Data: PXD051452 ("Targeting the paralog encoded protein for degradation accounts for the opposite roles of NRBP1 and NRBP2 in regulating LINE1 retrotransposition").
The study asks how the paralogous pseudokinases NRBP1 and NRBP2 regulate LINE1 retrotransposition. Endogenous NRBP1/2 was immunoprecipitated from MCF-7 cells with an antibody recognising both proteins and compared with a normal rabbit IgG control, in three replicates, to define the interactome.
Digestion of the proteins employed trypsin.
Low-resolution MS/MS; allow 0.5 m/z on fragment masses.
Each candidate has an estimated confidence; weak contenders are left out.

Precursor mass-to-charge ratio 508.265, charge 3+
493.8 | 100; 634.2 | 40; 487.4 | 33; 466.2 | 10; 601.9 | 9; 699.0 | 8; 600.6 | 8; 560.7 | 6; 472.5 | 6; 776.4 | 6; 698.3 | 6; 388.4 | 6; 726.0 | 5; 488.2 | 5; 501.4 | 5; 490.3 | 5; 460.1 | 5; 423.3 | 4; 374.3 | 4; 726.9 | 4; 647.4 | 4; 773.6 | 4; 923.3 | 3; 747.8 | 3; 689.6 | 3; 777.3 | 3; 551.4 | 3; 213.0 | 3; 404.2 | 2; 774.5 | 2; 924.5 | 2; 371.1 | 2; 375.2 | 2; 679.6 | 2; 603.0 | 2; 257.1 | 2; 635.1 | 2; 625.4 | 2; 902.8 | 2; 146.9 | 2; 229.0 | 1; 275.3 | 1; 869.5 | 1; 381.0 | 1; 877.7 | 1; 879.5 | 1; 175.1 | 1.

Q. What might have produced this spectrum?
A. [+26.0157]-TEM[+15.9949]ENEFVLIKK
Posterior probability: 0.85
Also possible: none found

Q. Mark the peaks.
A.
* 275.3 = y2
* 388.4 = y3
* 501.4 = y4
* 600.6 = y5
* 747.8 = y6
* 560.7 = y9^2+
* 634.2 = y10^2+
* 466.2 = y11^3+
* 404.2 = b3
* 647.4 = b5
* 776.4 = b6
* 551.4 = y9-H2O^2+
* 777.3 = b6 isotope

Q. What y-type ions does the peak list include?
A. y2, y3, y4, y5, y6, y9, y10 and y11.